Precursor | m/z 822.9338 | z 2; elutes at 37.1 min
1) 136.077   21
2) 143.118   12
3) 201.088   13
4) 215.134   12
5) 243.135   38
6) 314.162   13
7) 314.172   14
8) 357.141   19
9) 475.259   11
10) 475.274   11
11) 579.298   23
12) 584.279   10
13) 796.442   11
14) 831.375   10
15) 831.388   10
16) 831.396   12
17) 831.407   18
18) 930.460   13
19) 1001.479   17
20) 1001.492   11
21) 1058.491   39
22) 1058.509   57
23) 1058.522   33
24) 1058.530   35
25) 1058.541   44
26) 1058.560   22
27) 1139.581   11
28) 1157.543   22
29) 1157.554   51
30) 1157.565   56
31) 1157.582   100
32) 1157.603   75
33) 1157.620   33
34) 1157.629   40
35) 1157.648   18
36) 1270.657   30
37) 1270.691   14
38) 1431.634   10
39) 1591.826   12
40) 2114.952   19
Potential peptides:
1) LPYTPGSDVAGVIEAVG (90%)
Mods: none
Elemental formula: C74H117N17O25
Precursor mass error: +7.5 ppm
Taxon: Homo sapiens
Matched peaks:
- 475.259: b4
- 831.388: b8
- 930.460: b9
- 1001.492: b10
- 1058.509: b11
- 1157.582: b12
- 1270.657: b13
- 796.442: y9-18
- 1139.581: b12-18
- 314.172: int. IEA
- 357.141: int. PGSD
- 136.077: immonium Y

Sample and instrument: The analysed material came from Homo sapiens. Sample details: run type: fraction series; strain: IHW09090; material: HLA-homozygous B lymphoblastoid cells; medium: RPMI with 15% fetal bovine serum and sodium pyruvate; extract: HLA-DQ-bound peptides (SPVL3 antibody affinity eluate); fraction: RP-HPLC fraction 25. The peptides were measured without protease digestion. Data were collected on TripleTOF 5600.